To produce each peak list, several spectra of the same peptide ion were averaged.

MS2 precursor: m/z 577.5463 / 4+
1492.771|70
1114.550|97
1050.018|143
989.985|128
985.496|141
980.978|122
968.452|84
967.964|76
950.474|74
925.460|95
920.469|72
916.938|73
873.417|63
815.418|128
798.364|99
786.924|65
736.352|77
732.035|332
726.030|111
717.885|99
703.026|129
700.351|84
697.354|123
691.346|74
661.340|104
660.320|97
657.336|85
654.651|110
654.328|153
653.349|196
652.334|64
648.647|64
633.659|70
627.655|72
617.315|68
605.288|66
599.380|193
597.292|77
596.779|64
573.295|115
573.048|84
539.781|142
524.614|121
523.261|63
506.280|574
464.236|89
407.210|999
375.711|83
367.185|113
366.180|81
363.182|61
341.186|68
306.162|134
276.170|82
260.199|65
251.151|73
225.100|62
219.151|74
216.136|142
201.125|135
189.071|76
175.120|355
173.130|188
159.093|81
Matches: {"LSKEYDHIKDVNDLPELLK + a potassium ion in place of a proton (+37.956 Da) (site open)": 0.99}
From protein: Inorganic pyrophosphatase (ppa, P0A7A9)
Protein's organism: Escherichia coli
Annotated peaks: a2 at 173.130; b2 at 201.125; y2 at 260.199; int(DHI) at 366.180; y13(3+) at 524.614; y9(2+) at 539.781; precursor-H2O(4+) at 573.048; precursor-NH3(4+) at 573.295; y10(2+) at 597.292; y5 at 599.380; y15(3+) at 617.315; y11-H2O(2+) at 652.334; y16(3+) at 660.320; y11(2+) at 661.340; y17(3+) at 703.026; y12(2+) at 717.885; y18(3+) at 732.035; b6 at 736.352; b13(2+) at 798.364; b7 at 873.417; y15-NH3(2+) at 916.938; y15(2+) at 925.460; b16(2+) at 967.964; b16(2+)+i at 968.452; y16-H2O(2+) at 980.978; y16(2+) at 989.985

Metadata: Species sampled: Escherichia coli. Peptide fragmentation: HCD.